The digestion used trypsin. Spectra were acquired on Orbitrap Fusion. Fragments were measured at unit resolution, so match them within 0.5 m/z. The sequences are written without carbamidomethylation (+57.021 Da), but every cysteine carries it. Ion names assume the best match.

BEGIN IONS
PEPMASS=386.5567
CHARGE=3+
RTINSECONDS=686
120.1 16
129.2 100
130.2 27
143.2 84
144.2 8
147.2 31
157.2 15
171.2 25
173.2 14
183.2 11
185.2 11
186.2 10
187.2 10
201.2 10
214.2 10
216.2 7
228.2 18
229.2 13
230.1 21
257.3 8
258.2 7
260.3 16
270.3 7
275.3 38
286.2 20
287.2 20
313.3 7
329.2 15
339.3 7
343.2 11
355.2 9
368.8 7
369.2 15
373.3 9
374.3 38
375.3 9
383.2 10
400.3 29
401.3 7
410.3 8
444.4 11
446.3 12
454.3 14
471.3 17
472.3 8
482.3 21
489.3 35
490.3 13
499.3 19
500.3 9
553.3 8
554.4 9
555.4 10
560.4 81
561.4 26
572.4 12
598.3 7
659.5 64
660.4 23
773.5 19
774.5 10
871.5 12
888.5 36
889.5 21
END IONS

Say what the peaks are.
147.2 y1 +K | 275.3 y2 +K | 374.3 y3 +V | 489.3 y4 +D | 560.4 y5 +A | 659.5 y6 +V | 773.5 y7 +N | 888.5 y8 +D | 157.2 b2 +VG | 270.3 b3 +L | 499.3 b5 +DN | 598.3 b6 +V | 257.3 y2-H2O | 871.5 y8-NH3 | 129.2 a2 or y1-H2O | 375.3 y3 iso1 | 490.3 y4 iso1 | 500.3 b5 iso1 | 561.4 y5 iso1 | 660.4 y6 iso1 | 774.5 y7 iso1 | 889.5 y8 iso1

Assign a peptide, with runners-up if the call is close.
VGLDNVADVKK (confident, 99%)

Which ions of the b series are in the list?
b2, b3, b5 and b6.